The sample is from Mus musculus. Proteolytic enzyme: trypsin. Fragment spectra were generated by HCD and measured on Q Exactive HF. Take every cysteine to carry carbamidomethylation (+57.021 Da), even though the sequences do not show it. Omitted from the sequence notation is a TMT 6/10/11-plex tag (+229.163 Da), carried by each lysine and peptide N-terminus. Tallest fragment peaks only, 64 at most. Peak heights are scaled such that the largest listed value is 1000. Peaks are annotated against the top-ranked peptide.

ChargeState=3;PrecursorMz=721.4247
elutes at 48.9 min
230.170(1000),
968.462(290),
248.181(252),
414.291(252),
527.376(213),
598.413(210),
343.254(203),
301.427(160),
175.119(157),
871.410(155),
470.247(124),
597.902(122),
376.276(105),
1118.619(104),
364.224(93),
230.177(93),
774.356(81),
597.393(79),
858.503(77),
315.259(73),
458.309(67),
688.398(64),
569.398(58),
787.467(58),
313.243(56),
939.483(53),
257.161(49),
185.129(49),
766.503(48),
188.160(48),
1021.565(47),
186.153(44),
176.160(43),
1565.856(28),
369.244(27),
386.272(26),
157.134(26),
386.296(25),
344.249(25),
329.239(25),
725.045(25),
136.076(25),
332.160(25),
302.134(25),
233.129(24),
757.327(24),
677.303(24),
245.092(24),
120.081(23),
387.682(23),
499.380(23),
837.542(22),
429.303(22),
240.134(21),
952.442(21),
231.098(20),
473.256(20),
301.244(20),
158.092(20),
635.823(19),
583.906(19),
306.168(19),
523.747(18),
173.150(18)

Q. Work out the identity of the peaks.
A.
| m/z | ion |
|---|---|
| 175.119 | y1 |
| 677.303 | y6 |
| 774.356 | y7 |
| 387.682 | y7++ |
| 871.410 | y8 |
| 968.462 | y9 |
| 343.254 | b1 |
| 414.291 | b2 |
| 527.376 | b3 |
| 598.413 | b4 |
| 766.503 | b6 |
| 837.542 | b7 |
| 597.902 | b8++ |
| 158.092 | y1-NH3 |
| 757.327 | y7-NH3 |
| 315.259 | a1 |
| 386.296 | a2 |
| 499.380 | a3 |
| 240.134 | internal APA |
| 597.393 | internal PAAK |
| 230.170 | whole tag |

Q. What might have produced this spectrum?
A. LALAPAAKPPPPGTCSR
Estimated confidence: firm, 99%

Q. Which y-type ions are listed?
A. y1, y6, y7, y8 and y9.